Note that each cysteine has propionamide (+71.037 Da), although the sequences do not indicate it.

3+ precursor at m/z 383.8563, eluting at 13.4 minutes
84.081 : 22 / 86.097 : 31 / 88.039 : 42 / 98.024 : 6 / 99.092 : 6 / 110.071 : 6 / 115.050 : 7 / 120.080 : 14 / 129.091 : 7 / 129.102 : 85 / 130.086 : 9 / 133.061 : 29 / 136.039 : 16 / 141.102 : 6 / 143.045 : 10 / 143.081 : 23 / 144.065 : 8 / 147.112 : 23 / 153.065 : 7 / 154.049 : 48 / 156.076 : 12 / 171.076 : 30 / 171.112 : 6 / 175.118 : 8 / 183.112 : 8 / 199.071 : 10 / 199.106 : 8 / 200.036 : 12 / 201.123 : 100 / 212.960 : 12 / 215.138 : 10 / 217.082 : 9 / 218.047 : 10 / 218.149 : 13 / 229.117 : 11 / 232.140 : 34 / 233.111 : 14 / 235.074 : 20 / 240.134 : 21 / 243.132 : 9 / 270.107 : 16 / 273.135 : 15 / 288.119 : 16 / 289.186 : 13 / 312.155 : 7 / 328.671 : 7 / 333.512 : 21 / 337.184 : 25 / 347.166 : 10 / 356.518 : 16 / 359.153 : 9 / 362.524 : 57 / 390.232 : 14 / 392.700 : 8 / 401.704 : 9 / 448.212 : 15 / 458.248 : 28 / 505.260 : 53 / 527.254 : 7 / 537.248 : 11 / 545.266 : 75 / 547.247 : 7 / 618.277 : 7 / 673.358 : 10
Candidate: SM[Oxidation]LEKPTDGR 0.99
Modified residues: oxidation on M2 | Chemical formula: C46H80N14O18S | Monoisotopic mass: 1148.5496 Da | Matched intensity: 37% | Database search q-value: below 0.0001 | Taxon: Bos taurus | Measured neutral mass: 1148.547 Da | Order taken from the database: S1-M2
Peaks accounted for:
ion	m/z
imm K-NH3	84.081
imm L/I	86.097
imm D	88.039
b2-CH4SO	171.076
y1	175.118
y2	232.140
b2	235.074
y5(2+)	273.135
y6-NH3(2+)	328.671
y6(2+)	337.184
y3	347.166
precursor-CH4SO(3+)	362.524
y7-H2O(2+)	392.700
y7(2+)	401.704
y4	448.212
y8(2+)	458.248
y5-H2O	527.254
y5	545.266
y6	673.358

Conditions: Species sampled: Bos taurus. The sample: strain: German Holstein; material: kidney cortex and medulla; medium: total mixed ration, 15% crude protein. The proteins were cleaved with trypsin. Mass spectrometer: Q Exactive HF.